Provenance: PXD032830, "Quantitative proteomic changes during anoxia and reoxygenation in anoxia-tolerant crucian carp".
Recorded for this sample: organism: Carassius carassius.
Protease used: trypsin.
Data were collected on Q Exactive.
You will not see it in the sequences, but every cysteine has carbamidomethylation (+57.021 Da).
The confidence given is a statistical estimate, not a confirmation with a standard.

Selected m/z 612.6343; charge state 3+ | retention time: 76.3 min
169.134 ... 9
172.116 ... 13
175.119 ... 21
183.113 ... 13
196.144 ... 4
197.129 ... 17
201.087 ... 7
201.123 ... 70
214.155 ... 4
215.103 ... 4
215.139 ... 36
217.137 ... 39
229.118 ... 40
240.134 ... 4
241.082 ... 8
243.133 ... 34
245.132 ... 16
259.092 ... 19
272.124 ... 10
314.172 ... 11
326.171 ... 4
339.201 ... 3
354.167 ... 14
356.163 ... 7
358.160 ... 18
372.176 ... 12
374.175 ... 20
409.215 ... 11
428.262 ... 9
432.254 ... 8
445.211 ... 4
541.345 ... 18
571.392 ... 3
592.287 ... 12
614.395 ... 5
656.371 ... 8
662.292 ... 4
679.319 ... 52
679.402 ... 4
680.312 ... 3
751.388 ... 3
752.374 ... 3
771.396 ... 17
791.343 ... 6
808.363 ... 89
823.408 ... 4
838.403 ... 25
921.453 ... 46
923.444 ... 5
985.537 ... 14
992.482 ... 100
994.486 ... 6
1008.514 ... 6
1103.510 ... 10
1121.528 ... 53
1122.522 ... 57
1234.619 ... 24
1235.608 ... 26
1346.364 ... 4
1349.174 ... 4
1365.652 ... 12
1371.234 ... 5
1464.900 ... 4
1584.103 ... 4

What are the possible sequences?
VEEIMIEAIESCKER
Confidence: 0.99

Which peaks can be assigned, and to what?
992.482 y8, 808.363 y6, 201.123 a2, 1121.528 y9, 679.319 y5, 921.453 y7, 229.118 b2, 217.137 IM-CO internal, 215.139 EI-CO internal, 243.133 EI internal, 1234.619 y10, 175.119 y1, 374.175 EIM internal, 259.092 EE internal, 358.160 b3, 245.132 IM internal, 354.167 EEI-H2O internal, 1365.652 y11, 592.287 y4, 372.176 EEI internal, 314.172 IEA internal, 1103.510 y9-H2O, 432.254 y3, 241.082 EE-H2O internal, 201.087 EA internal, 356.163 EIM-H2O internal, 791.343 y6-NH3, 662.292 y5-NH3, 445.211 MIEA internal

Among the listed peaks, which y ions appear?
y1, y3, y4, y5, y6, y7, y8, y9, y10 and y11.

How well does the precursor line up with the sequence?
The calculated value is m/z 612.6341, and the resulting error is +0.3 ppm.

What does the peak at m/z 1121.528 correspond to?
The signal at m/z 1121.528 corresponds to y9, namely the last 9 residues (EAIESCKER), charge 1+.